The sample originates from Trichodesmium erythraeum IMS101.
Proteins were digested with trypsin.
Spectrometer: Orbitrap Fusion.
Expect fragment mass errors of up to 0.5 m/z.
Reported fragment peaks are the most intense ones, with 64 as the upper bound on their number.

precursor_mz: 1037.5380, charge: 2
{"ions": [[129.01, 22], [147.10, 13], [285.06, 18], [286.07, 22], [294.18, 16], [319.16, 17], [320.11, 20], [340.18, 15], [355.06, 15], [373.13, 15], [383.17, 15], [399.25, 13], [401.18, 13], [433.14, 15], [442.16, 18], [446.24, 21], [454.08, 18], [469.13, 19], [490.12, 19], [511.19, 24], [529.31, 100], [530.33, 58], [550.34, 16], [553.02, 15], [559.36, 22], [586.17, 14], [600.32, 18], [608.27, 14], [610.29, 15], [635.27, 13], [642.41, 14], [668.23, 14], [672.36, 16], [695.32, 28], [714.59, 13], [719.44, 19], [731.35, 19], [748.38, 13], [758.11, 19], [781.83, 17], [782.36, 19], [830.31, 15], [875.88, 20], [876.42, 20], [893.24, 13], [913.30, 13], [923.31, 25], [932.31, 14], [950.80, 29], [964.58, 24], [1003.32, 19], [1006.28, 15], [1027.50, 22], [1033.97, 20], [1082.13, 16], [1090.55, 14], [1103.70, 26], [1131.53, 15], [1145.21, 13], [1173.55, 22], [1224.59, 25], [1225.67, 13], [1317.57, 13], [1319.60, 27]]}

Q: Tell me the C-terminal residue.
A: K, that is, lysine.

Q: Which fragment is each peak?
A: 147.10 [y(1)], 446.24 [y(4)], 559.36 [y(5)], 672.36 [y(6)], 1131.53 [y(10)], 1317.57 [y(12)], 401.18 [b(4)], 529.31 [b(10)^2+], 129.01 [y(1)-18], 383.17 [b(4)-18], 610.29 [b(6)-18], 373.13 [a(4)], 600.32 [a(6)]

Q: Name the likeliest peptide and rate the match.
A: KTNGNIESVNDTEIIEGIK
Confidence in the match: 0.99
Could also be: -

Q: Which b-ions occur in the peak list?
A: b4 and b10.

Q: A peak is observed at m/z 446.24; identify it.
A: The annotation at m/z 446.24 is y(4), which stands for the last 4 residues (EGIK), charge 1+.